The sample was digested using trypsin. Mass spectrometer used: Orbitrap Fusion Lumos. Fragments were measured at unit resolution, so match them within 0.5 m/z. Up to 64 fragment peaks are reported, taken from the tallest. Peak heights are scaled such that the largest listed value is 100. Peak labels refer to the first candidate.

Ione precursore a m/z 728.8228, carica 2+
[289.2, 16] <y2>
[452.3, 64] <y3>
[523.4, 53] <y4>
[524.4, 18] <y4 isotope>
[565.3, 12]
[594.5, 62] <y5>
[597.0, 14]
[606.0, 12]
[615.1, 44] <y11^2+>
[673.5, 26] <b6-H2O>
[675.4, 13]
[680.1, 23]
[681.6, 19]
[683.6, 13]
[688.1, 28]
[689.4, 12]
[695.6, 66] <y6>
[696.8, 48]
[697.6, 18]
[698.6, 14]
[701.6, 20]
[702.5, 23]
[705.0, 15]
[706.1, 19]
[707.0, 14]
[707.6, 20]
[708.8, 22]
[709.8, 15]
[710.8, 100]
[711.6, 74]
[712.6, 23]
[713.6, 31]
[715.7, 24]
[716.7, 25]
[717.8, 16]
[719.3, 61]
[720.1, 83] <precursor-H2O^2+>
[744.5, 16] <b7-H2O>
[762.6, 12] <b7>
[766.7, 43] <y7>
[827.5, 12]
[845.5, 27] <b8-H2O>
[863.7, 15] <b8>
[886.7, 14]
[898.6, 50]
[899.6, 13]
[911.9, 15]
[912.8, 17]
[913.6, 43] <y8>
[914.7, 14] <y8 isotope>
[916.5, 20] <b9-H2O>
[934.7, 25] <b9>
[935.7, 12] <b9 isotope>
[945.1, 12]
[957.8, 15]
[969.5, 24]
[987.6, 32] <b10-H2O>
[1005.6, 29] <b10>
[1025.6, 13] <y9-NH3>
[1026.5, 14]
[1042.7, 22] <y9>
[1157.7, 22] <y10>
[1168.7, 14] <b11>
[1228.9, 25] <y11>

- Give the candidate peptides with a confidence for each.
  EVADEM(ox)ATAAYNR [high]

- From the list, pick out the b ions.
  b7, b8, b9, b10 and b11.

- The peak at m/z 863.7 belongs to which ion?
  The annotation at m/z 863.7 is b8, which stands for the first 8 residues (EVADEMAT), charge 1+.

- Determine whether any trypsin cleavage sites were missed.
  There are none.